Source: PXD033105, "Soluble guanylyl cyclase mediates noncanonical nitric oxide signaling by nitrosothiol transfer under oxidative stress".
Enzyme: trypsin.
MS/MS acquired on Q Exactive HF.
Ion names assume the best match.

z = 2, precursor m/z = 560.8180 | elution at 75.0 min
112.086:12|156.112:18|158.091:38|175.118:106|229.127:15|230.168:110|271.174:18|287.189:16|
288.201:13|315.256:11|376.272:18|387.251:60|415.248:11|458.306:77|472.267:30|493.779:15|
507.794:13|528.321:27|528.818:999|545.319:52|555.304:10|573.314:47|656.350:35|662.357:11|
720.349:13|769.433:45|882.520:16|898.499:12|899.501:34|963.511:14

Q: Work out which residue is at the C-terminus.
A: Arginine (R).

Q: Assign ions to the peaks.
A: 175.12 y1+; 288.20 y2+; 287.19 b1+; 415.25 b2+; 472.27 b3+; 573.31 b4+; 720.35 b5+; 158.09 y1-NH3+; 271.17 y2-NH3+; 555.30 b4-H2O+; 656.35 b5-CH4SO+; 769.43 b6-CH4SO+; 882.52 b7-CH4SO+; 387.25 a2+; 545.32 a4+; 528.82 precursor-CH4SO++; 112.09 imm R-NH3; 230.17 whole tag

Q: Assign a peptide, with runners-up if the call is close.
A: {"(+229.16)-GQGTM(+15.99)LLR": "secure, 99%"}

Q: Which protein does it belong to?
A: Chondroitin sulfate proteoglycan 4 (Cspg4, Q8VHY0, Mus musculus), residues 268 to 275; the same sequence is also encoded elsewhere (other genes: 1).

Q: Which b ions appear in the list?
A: b1, b2, b3, b4 and b5.